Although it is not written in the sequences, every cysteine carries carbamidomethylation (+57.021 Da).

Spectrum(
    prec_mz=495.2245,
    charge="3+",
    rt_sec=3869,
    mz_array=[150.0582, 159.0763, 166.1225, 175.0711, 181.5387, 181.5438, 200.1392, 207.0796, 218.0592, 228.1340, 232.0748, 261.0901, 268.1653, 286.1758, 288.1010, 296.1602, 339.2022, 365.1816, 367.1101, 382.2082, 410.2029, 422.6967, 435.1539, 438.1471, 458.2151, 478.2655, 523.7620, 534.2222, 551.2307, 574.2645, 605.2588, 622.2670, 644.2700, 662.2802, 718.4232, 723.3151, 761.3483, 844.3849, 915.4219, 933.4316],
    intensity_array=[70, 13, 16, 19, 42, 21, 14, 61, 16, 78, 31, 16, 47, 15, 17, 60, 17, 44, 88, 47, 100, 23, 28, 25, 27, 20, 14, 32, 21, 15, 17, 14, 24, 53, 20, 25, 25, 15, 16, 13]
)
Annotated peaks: 150.0582: y1 | 207.0796: y2 | 367.1101: y3 | 438.1471: y4 | 551.2307: y5 | 622.2670: y6 | 723.3151: y7 | 175.0711: b2 | 435.1539: b4 | 534.2222: b5 | 605.2588: b6 | 662.2802: b7 | 761.3483: b8 | 933.4316: b10 | 288.1010: b3-H2O | 644.2700: b7-H2O | 844.3849: b9-H2O | 915.4219: b10-H2O | 218.0592: int. CG | 228.1340: int. VAG | 232.0748: int. AC | 261.0901: int. ME | 268.1653: int. TAL-H2O | 286.1758: int. TAL
Candidate sequences:
1. SSMEVAGVTALACGM, probability 99%
Modifications: only the fixed ones
Elemental formula: C59H102N16O22S3
Monoisotopic mass: 1482.6517 Da
Precursor mass error: -0.0 ppm
Intensity explained: 61%
Protein match: 26S proteasome non-ATPase regulatory subunit 2 (PSMD2, Q13200)
Protein positions: 510-524
Taxon: Homo sapiens
Neutral mass: 1482.652 Da
Order not fixed by the main ion series: M3-E4

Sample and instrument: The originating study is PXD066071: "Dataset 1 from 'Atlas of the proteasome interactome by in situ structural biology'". Source species: Homo sapiens. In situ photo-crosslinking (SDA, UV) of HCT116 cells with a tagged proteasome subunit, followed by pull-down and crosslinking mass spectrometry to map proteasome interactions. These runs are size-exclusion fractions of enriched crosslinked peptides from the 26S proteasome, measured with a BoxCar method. Sample details: treatment: in situ SDA crosslinking with UV; fraction: SEC fraction 8. Proteolysis was carried out with trypsin. Note that the instrument was Orbitrap Eclipse.